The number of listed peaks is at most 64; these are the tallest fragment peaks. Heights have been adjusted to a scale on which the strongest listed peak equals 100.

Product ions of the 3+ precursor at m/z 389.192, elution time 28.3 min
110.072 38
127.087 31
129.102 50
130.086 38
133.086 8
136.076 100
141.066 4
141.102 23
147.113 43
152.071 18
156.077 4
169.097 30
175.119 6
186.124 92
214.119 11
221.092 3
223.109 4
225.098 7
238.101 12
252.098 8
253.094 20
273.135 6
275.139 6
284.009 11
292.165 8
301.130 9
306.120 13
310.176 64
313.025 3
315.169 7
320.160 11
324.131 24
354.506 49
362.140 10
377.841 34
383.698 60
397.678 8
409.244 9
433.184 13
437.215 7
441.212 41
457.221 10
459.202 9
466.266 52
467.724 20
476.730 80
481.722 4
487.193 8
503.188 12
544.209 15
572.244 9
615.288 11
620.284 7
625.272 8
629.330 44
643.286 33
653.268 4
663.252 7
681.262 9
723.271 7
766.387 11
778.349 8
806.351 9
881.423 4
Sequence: NVADHYGVYK
Conf.: 0.99
Mods: none
Calculated mass: 1164.5564 Da
Share of listed intensity explained: 66%
From protein: V-type proton ATPase subunit d 2 (ATP6V0D2, Q8N8Y2)
Position in protein: 266-275
Taxon: Homo sapiens
Order not fixed by the main ion series: N1-V2
Ion assignments:
147.113 → y1
310.176 → y2
409.244 → y3
466.266 → y4
629.330 → y5
315.169 → y5(2+)
766.387 → y6
383.698 → y6(2+)
881.423 → y7
441.212 → y7(2+)
476.730 → y8(2+)
214.119 → b2
129.102 → y1-18
130.086 → y1-17
292.165 → y2-18
467.724 → y8-18(2+)
186.124 → a2
221.092 → int YG
225.098 → int DH-28
253.094 → int DH
273.135 → int HY-28
301.130 → int HY
320.160 → int YGV
324.131 → int ADH
457.221 → int HYGV
487.193 → int ADHY
110.072 → imm. H
136.076 → imm. Y

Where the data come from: Sample: Homo sapiens. Protein digestion was performed with trypsin. For these spectra the fragmentation method was HCD.